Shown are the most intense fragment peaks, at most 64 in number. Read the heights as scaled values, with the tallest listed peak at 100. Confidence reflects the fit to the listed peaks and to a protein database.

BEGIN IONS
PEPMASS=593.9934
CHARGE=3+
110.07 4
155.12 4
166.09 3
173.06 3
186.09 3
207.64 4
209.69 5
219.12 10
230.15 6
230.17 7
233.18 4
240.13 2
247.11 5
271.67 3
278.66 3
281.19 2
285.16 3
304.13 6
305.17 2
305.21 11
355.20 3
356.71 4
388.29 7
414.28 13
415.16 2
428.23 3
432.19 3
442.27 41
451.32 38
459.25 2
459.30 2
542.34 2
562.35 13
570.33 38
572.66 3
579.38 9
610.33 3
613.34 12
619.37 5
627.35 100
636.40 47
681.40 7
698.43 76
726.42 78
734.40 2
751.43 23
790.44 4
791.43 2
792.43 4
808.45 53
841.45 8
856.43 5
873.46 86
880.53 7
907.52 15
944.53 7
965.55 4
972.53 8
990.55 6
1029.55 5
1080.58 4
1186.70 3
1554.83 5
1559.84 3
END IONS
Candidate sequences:
#1 (tmtpro)-NHGVVM(ox)ADANK(tmtpro) - 90%
#2 (tmtpro)-HNGVVM(ox)ADANK(tmtpro) - 10%
The peaks leave doubt about the order of one residue pair.
Molecular formula: C63[13C]14H128N18[15N]4O23S; Monoisotopic mass: 1778.9594 Da; Mass error: -0.6 ppm; Cleavages seen: 6 of 10; Taxon: Python bivittatus; Observed mass: 1778.958 Da
Identified fragments (best match): 451.32 is y1; 636.40 is y3; 751.43 is y4; 278.66 is b2++; 613.34 is b3; 356.71 is b4++; 1029.55 is b7; 619.37 is y3-NH3; 734.40 is y4-NH3; 965.55 is b7-CH4SO; 1080.58 is b8-CH4SO; 572.66 is parent-CH4SO+++; 110.07 is imm. H; 305.21 is tag ion

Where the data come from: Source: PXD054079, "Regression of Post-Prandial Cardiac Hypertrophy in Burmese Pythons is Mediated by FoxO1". Taxonomy: Python bivittatus. Enzyme used for proteolysis: trypsin. Data acquired on Q Exactive HF-X. Note that fragments of known charge are reported as if singly charged.